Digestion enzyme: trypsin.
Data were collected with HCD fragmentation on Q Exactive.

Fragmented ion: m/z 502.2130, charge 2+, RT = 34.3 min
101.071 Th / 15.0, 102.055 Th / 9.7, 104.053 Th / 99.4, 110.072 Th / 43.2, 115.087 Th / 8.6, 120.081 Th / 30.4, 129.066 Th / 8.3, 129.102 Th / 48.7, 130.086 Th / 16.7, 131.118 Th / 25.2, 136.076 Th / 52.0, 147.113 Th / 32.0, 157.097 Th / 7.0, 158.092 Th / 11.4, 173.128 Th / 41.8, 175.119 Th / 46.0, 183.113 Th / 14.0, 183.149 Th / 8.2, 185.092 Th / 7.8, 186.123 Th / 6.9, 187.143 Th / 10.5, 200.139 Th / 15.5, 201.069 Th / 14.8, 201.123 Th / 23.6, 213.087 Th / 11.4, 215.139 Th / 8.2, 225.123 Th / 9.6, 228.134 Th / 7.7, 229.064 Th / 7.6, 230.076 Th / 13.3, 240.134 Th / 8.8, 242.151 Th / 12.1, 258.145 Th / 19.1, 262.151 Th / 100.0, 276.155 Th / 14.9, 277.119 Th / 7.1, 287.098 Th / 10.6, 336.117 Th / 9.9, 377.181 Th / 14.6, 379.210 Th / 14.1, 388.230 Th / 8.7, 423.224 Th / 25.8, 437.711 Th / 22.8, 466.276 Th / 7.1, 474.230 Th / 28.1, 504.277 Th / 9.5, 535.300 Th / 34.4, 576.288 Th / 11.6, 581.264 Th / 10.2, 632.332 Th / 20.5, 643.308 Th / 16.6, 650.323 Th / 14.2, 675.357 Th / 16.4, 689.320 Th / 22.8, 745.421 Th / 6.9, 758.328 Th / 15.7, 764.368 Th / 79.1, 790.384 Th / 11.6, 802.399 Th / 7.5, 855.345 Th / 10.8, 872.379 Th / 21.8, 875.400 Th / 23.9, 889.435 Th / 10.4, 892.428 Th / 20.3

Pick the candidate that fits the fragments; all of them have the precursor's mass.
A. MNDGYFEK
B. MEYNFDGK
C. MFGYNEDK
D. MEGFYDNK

The answer is A, MNDGYFEK. Counting the matched b and y ions gives 6 for A, 2 for B, 2 for C and 2 for D.

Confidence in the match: firm
Peak assignments: 102.055 imm. E | 104.053 imm. M | 120.081 imm. F | 129.102 y1-H2O | 130.086 y1-NH3 | 136.076 imm. Y | 147.113 y1 | 229.064 b2-NH3 | 258.145 y2-H2O | 276.155 y2 | 287.098 internal NDG | 336.117 internal DGY | 423.224 y3 | 643.308 y5 | 758.328 y6 | 855.345 y7-NH3 | 872.379 y7